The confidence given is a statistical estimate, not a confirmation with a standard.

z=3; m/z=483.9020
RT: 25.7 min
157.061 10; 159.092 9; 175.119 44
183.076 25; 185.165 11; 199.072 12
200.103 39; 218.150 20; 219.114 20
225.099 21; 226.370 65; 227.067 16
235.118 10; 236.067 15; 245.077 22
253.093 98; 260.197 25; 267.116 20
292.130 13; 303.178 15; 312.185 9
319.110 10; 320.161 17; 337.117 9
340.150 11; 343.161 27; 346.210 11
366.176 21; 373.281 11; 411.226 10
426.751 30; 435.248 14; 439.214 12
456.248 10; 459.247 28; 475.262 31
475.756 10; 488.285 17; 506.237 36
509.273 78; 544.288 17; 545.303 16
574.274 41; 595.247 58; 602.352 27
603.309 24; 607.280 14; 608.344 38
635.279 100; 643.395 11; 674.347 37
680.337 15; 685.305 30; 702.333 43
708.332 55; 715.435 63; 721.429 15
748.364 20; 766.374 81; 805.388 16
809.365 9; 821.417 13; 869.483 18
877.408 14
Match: RDYAEIQDFHR
Confidence in the match: almost certain
Modified residues: none
Chemical formula: C63H92N20O20
Mass error: +3.1 ppm
Matched intensity: 24%
Bonds covered: 6 of 10
Species: Homo sapiens
Observed mass: 1448.684 Da
Peptide ends: one end was not made by the enzyme
Order taken from the database: R1-A4, F9-H10
Peak identities:
ion	m/z
y1	175.119
y5-NH3 2+	343.161
b6-NH3 2+	366.176
y3	459.247
b4	506.237
y4	574.274
a5	607.280
b5	635.279
y5-NH3	685.305
y5	702.333
b6	748.364

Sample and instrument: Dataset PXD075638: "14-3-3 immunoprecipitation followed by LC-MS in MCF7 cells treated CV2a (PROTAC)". Species sampled: Homo sapiens. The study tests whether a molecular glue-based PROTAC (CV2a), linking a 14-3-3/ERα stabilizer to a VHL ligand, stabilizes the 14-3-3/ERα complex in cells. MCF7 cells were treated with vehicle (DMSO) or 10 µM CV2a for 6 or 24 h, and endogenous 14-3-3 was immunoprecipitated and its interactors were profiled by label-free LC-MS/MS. The sample: strain: MCF7; material: cells; extract: pan-14-3-3 immunoprecipitation. Enzyme: trypsin. Peptides were fragmented with HCD and the spectra were recorded on Orbitrap Exploris 480.